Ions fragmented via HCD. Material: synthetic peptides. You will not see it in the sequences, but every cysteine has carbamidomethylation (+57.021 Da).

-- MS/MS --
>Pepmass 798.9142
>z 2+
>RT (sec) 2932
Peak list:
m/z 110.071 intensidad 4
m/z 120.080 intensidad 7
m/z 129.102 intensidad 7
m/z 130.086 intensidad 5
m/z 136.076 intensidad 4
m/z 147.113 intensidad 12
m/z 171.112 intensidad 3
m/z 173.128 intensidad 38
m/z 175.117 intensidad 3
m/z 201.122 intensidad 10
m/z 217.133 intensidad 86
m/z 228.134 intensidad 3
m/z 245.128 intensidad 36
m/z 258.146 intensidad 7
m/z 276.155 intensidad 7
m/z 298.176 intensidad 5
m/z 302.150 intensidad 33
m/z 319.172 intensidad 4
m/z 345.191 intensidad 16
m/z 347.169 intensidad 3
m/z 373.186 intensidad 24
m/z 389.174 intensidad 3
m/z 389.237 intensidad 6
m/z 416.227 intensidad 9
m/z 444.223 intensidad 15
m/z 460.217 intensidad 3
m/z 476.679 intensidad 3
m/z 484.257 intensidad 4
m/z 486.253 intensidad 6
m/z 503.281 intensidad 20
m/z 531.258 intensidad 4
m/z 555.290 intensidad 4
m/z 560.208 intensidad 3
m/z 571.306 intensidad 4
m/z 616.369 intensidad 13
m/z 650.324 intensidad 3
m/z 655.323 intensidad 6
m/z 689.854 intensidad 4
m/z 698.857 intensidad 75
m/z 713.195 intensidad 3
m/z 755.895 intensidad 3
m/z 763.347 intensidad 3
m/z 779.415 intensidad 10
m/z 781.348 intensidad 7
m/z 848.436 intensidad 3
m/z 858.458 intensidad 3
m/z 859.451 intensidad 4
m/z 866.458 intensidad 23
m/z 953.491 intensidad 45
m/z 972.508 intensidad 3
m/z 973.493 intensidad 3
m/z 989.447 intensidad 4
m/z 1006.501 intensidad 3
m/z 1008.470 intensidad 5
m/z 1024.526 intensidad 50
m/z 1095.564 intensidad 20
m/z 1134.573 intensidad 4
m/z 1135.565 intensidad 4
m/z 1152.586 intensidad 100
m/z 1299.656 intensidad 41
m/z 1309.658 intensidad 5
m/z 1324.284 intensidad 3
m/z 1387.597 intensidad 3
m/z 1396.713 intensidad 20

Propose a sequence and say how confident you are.
SLPFGAASSYLNLEK
Reliability: 99%

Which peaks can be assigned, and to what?
mz,ion
120.080,imm(F)
129.102,y1-H2O
130.086,y1-NH3
136.076,imm(Y)
147.113,y1
173.128,a2
201.122,b2
217.133,int(PF-CO)
228.134,int(LN)
245.128,int(PF)
258.146,y2-H2O
276.155,y2
298.176,b3
302.150,int(PFG)
347.169,int(FGAA)
373.186,int(PFGA)
389.237,y3
444.223,int(PFGAA)
484.257,b5-H2O
486.253,y4-NH3
503.281,y4
531.258,int(PFGAAS)
555.290,b6-H2O
616.369,y5
650.324,y12 2+
689.854,y13-H2O 2+
698.857,y13 2+
866.458,y7
953.491,y8
1024.526,y9
1095.564,y10
1134.573,y11-H2O
1135.565,y11-NH3
1152.586,y11
1299.656,y12
1396.713,y13

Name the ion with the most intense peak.
m/z 1152.586 is assigned as y11, that is, the last 11 residues (GAASSYLNLEK), charge 1+.

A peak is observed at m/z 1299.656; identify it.
m/z 1299.656 = y12; the last 12 residues (FGAASSYLNLEK), charge 1+.

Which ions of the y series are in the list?
y1, y2, y3, y4, y5, y7, y8, y9, y10, y11, y12 and y13.

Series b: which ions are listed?
b2 and b3.